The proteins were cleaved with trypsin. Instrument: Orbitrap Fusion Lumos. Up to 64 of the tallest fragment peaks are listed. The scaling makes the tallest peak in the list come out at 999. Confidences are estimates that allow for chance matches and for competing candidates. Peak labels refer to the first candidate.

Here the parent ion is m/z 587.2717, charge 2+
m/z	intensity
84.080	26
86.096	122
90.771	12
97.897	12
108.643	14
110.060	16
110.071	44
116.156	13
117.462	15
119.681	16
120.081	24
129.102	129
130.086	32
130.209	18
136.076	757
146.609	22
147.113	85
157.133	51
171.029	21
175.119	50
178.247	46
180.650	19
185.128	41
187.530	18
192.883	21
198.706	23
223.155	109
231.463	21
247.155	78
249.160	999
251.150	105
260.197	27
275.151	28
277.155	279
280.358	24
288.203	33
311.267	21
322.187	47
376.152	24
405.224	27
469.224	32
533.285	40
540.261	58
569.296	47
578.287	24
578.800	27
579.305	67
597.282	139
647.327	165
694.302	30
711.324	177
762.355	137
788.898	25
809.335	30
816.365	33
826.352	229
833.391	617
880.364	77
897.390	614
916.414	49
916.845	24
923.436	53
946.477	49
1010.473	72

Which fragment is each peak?
- 86.096: Imm-L/I
- 120.081: Imm-F
- 136.076: Imm-Y
- 157.133: internal LA-CO
- 175.119: y1+
- 185.128: internal LA
- 249.160: a2+
- 277.155: b2+
- 322.187: y2+
- 405.224: y3-CH4SO+
- 469.224: y3+
- 533.285: y5-CH4SO+
- 540.261: y4+
- 597.282: y5+
- 647.327: y6-CH4SO+
- 694.302: y6-NH3+
- 711.324: y6+
- 762.355: y7-CH4SO+
- 826.352: y7+
- 833.391: y8-CH4SO+
- 880.364: y8-NH3+
- 897.390: y8+
- 946.477: y9-CH4SO+
- 1010.473: y9+

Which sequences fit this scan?
YLADNGAM(+15.99)FR
Confidence in the match: 0.99

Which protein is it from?
DUF3943 domain-containing protein (D2S45_06650, A0A3R8HPL0), residues 615 to 624; the same sequence is also encoded elsewhere (other genes: 12).

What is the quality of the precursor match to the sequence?
Theoretical m/z 587.2715; mass error +0.3 ppm.

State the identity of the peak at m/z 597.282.
That's y5+ at m/z 597.282, in other words the last 5 residues (GAMFR), charge 1+.

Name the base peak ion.
m/z 249.160 is labelled a2+, which refers to the first 2 residues (YL), charge 1+, minus CO.